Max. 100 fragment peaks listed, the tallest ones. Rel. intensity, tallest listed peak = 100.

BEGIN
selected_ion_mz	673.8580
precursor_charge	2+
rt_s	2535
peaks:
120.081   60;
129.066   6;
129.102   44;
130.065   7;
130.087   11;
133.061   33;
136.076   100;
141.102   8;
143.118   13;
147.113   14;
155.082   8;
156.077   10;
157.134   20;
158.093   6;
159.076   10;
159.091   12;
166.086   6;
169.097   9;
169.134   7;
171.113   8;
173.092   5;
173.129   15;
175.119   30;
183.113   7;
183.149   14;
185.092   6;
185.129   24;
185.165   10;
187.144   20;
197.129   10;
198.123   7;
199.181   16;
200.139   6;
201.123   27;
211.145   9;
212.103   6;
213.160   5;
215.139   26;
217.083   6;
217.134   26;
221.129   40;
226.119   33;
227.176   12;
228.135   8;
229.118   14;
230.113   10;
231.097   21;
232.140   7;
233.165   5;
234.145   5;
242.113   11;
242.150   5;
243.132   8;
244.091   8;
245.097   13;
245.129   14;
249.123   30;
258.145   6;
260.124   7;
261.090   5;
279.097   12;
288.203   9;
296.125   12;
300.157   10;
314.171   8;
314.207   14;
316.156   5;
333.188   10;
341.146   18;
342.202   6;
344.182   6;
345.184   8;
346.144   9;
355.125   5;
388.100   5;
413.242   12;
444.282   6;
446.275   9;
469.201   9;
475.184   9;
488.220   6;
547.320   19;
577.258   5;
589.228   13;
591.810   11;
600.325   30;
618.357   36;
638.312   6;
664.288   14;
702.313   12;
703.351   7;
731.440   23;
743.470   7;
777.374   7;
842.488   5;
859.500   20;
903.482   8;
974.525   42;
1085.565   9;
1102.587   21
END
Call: FPQDQLATLTGR
Probability correct: 0.99
Matched intensity: 28%
Species: Mus musculus
Peak identities:
120.081: imm(F)
158.093: y1-17
175.119: y1
217.134: a2
232.140: y2
245.129: b2
333.188: y3
341.146: PQD internal
446.275: y4
488.220: b4
547.320: y5
591.810: y11-17(2+)
600.325: y11(2+)
618.357: y6
731.440: y7
859.500: y8
974.525: y9
1085.565: y10-17
1102.587: y10

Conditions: Sample origin: Mus musculus. Sample details: material: kidney mitochondrial membranes; genotype: Ndufs4 knockout (-/-); health: Leigh syndrome model; time: age 4-5 weeks. Proteins were proteolysed with trypsin. The spectra come from Q Exactive HF, and fragmentation was by HCD.